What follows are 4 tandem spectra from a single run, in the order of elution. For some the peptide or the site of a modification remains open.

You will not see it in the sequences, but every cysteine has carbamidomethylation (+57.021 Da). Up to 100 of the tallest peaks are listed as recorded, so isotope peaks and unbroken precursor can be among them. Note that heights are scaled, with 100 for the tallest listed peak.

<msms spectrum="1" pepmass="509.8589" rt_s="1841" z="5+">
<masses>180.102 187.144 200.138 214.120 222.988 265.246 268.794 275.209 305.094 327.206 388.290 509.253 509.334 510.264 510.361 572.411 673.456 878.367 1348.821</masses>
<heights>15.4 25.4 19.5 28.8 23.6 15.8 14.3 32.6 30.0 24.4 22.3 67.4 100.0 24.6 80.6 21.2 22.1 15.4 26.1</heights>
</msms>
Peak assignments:
mz,ion
275.21,y2 +KK
388.29,y3 +L
572.41,y5 +AI
673.46,y6 +T
214.12,b2 +VN
327.21,b3 +L
200.14,int(KA)
Sequence: VNLM[Oxidation]DASGAEHKAEDDTATAILKK selected as M+1 [0.90]
PTMs: oxidation on M4
Explained intensity: 28%
Backbone bonds with an ion: 6 of 23
Protein match: CDC48 protein (SMACR_00109, A0A8S8ZNS3)
Species: Sordaria macrospora

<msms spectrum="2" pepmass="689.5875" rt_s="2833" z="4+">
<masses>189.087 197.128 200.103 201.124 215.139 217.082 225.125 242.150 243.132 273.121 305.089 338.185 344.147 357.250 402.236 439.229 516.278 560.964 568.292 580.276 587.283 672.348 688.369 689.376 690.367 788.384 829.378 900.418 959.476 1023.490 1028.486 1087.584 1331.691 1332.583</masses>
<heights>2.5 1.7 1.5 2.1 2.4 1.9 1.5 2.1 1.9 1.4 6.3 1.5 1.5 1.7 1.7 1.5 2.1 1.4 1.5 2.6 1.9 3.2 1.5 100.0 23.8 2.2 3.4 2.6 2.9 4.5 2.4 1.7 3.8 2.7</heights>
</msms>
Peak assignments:
mz,ion
580.28,y5
1023.49,y10
201.12,b2 +LS
338.19,b3 +H
439.23,b4 +T
829.38,b7 +FNE
900.42,b8 +A
1028.49,b9 +Q
402.24,y4-CH4SO
516.28,y5-CH4SO
959.48,y10-CH4SO
568.29,b5-H2O
Sequence: LSHTFNEAQIEWFKN[Deamidated]GSALNTM[Oxidation]AK selected as M+1 [0.90]
PTMs: deamidation on N15 and oxidation on M22
Explained intensity: 15%
Backbone bonds with an ion: 8 of 23
Protein match: Aconitate hydratase, mitochondrial (SMACR_03518, A0A8S9A201)
Species: Sordaria macrospora

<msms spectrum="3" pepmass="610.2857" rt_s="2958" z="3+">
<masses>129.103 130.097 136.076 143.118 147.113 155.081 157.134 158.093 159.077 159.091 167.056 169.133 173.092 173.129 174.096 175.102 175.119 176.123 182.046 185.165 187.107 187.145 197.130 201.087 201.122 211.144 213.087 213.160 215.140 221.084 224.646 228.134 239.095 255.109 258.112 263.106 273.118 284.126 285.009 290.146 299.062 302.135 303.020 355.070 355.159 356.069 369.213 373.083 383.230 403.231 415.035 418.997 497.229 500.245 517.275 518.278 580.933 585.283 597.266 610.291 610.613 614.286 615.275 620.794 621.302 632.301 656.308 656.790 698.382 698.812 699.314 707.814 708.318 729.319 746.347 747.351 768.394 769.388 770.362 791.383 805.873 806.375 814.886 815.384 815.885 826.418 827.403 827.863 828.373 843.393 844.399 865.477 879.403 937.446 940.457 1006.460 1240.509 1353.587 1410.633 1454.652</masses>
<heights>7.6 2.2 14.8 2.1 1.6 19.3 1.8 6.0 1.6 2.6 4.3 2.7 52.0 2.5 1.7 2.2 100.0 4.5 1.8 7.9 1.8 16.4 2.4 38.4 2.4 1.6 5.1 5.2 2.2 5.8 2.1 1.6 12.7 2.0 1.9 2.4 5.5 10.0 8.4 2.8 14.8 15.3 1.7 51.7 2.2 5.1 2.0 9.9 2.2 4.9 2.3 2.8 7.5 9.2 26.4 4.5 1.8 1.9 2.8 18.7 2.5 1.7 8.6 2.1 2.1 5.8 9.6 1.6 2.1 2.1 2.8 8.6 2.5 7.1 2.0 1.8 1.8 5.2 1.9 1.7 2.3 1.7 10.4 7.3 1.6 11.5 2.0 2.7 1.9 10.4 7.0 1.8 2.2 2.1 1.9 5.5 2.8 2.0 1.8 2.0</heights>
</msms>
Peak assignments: none made
Sequence: unassigned

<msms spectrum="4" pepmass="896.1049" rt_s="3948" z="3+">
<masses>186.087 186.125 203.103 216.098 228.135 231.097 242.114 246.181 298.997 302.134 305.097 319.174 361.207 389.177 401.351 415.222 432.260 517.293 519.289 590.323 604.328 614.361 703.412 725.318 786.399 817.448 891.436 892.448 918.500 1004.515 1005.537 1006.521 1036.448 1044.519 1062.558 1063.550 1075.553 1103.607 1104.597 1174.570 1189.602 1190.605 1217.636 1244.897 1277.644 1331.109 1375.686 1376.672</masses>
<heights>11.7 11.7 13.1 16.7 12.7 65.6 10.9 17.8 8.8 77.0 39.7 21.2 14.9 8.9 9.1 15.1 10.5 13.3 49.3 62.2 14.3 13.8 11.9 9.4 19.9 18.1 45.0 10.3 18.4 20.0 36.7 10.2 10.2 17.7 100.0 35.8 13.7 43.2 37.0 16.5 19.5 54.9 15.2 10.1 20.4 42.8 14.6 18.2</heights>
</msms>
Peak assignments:
mz,ion
319.17,y3 +GSR
432.26,y4 +I
519.29,y5 +S
590.32,y6 +A
703.41,y7 +L
817.45,y8 +N
918.50,y9 +T
1005.54,y10 +S
1062.56,y11 +G
1190.61,y12 +Q
1277.64,y13 +S
186.09,b2 +AN
415.22,y4-NH3
216.10,int(GSA)
Sequence: ANNDGLFGSAIGSGFSQGSTNLASIGSR selected as M+1 [0.85]
PTMs: none
Explained intensity: 38%
Backbone bonds with an ion: 12 of 27
Protein match: General negative regulator of transcription subunit 4 (SMACR_00657, A0A8S9A001)
Species: Sordaria macrospora

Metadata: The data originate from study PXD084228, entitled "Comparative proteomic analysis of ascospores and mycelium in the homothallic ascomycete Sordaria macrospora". The specimen is from Sordaria macrospora. The sample: genotype: wild type; medium: SWG medium. Enzyme used for proteolysis: trypsin. Measured on Q Exactive HF (HCD).